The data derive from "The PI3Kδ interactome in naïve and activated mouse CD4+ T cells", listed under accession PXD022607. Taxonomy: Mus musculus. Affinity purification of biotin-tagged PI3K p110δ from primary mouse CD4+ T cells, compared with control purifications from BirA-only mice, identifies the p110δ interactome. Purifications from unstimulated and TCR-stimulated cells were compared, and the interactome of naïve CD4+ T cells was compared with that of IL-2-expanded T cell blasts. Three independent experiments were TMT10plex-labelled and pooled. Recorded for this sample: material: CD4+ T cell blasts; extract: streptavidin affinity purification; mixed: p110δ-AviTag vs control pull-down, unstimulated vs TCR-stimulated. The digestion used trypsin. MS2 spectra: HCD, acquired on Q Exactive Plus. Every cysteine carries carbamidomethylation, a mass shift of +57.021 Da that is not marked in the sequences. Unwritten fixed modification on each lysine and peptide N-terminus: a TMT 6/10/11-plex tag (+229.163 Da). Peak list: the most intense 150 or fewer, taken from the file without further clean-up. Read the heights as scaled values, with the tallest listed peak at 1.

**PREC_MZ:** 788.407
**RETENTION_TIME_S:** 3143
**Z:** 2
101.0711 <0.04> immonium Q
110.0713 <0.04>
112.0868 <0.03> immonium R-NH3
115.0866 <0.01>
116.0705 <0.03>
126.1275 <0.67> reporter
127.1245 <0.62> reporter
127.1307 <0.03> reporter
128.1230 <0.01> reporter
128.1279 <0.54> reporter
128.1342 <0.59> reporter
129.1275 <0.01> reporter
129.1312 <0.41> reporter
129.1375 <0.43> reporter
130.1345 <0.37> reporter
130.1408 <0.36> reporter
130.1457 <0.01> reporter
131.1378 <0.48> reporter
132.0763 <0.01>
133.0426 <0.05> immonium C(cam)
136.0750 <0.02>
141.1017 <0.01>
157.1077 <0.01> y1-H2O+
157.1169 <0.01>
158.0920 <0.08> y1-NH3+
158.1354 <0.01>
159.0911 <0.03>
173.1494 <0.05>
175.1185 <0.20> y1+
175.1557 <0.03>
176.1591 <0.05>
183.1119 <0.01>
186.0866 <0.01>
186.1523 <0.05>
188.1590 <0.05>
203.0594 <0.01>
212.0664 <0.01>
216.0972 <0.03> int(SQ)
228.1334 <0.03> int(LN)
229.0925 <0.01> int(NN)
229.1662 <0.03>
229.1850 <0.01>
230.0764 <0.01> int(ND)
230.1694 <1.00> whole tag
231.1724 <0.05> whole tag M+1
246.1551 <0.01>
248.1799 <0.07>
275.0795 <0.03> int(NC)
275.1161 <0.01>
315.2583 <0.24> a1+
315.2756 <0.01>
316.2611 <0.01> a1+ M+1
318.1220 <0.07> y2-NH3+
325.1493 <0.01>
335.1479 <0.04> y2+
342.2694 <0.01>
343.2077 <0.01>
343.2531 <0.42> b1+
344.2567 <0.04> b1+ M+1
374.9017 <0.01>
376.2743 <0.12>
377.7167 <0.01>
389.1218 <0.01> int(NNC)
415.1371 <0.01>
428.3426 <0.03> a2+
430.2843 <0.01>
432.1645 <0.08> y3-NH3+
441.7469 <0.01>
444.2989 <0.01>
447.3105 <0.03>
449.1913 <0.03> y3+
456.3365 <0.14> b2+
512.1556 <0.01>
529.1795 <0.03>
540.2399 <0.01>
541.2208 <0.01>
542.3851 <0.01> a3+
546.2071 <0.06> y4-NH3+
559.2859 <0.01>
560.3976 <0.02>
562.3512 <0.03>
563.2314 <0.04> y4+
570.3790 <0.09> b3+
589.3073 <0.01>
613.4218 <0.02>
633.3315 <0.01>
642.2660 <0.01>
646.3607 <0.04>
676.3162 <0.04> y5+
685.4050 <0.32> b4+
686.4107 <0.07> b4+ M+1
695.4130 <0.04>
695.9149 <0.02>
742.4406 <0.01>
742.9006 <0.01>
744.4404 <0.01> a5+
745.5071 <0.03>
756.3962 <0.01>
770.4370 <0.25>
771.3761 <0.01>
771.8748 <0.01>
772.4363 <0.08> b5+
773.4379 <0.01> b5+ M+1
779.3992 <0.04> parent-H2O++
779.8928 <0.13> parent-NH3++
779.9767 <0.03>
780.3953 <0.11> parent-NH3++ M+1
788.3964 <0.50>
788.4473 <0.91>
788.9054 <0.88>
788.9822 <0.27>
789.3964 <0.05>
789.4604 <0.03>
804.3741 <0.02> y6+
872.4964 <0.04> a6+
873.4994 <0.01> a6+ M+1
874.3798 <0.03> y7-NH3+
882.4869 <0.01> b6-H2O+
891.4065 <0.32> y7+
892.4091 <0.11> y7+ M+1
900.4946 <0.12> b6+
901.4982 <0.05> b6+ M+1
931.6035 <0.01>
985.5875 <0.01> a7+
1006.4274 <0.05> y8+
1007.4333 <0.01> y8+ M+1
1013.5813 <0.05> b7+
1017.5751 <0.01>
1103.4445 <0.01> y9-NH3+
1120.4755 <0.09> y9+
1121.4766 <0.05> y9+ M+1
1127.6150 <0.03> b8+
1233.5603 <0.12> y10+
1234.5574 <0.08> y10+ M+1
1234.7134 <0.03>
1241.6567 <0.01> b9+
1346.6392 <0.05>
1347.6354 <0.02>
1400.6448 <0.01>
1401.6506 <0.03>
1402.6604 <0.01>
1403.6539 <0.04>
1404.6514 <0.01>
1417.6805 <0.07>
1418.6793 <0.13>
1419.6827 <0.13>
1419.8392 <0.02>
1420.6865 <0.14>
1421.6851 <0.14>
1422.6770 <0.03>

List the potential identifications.
LLNDSQLNNCR
Probability: 99%
Lower-ranked matches: none in contention